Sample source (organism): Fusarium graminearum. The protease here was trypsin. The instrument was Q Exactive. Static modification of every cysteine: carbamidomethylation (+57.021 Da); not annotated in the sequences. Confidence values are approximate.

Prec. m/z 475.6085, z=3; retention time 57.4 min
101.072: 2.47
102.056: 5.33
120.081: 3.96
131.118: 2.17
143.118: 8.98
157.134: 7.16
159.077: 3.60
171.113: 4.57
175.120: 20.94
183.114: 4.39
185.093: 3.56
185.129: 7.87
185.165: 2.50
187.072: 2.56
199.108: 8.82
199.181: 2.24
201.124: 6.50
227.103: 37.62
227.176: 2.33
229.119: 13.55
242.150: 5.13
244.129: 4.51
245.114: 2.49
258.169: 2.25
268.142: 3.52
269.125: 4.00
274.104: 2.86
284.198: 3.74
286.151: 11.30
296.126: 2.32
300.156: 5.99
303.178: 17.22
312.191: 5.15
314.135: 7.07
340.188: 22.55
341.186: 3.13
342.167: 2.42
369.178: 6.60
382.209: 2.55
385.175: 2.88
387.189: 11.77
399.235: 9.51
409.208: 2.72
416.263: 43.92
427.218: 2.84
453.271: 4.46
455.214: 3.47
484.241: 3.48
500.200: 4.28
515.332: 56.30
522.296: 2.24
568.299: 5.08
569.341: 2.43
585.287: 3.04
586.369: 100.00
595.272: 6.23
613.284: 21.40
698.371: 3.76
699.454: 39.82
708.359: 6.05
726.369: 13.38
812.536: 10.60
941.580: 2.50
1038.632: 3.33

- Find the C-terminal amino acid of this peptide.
  Arginine, symbol R.

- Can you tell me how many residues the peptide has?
  13 residues in total.

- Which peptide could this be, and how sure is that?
    LDASPEILAVLQR (confidence 0.99)

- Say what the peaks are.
  175.120 (y1); 303.178 (y2); 416.263 (y3); 515.332 (y4); 258.169 (y4 2+); 586.369 (y5); 699.454 (y6); 812.536 (y7); 941.580 (y8); 1038.632 (y9); 229.119 (b2); 300.156 (b3); 387.189 (b4); 484.241 (b5); 613.284 (b6); 726.369 (b7); 286.151 (y2-NH3); 399.235 (y3-NH3); 569.341 (y5-NH3); 369.178 (b4-H2O); 595.272 (b6-H2O); 708.359 (b7-H2O); 201.124 (a2); 585.287 (a6); 698.371 (a7); 143.118 (AV-CO internal); 157.134 (LA-CO internal); 159.077 (AS internal); 171.113 (AV internal); 185.093 (SP internal); 185.129 (LA internal); 187.072 (DA internal); 199.108 (PE-CO internal); 199.181 (IL-CO internal); 227.103 (PE internal); 227.176 (IL internal); 242.150 (LQ internal); 274.104 (DAS internal); 284.198 (LAV internal); 296.126 (SPE-H2O internal); 314.135 (SPE internal); 340.188 (PEI internal); 385.175 (ASPE internal); 427.218 (SPEI internal); 453.271 (PEIL internal); 101.072 (immonium Q); 102.056 (immonium E)